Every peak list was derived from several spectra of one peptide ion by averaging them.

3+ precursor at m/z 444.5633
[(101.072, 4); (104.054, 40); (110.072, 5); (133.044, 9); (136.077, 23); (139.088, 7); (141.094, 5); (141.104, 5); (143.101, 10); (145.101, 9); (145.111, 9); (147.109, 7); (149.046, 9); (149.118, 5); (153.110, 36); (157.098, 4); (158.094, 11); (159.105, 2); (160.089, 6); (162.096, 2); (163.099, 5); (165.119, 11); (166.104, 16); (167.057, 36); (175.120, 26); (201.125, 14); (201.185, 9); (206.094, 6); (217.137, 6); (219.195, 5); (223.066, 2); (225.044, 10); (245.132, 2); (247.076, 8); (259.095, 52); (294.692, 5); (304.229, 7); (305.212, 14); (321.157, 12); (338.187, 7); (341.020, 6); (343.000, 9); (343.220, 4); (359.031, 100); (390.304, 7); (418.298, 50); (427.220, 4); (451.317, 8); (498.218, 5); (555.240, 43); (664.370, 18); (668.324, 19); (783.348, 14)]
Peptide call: [+304.2054]-LMDLGC[+57.0215]YR
Match probability: 0.99
Close rivals: none close
Mods: an iTRAQ 8-plex tag on the N-terminus and carbamidomethylation on C6 | Chemical formula: C50[13C]7H94N15[15N]O16S2 | Calculated mass: 1330.6680 Da | Share of listed intensity explained: 40% | Backbone bonds with an ion: 7 of 7 | From protein: Small ribosomal subunit protein uS13 (rpsM, P0A7S9) | Taxon: Escherichia coli
Peak identities: 418.30 b1 | 555.24 y4 | 104.05 immonium M | 175.12 y1 | 136.08 immonium Y | 668.32 y5 | 664.37 b3 | 305.21 whole tag | 783.35 y6 | 321.16 y2-NH3 | 158.09 y1-NH3 | 133.04 immonium C(cam) | 338.19 y2 | 390.30 a1 | 498.22 y3

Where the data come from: The biological source of the sample is Escherichia coli. Tandem mass spectra were obtained by HCD.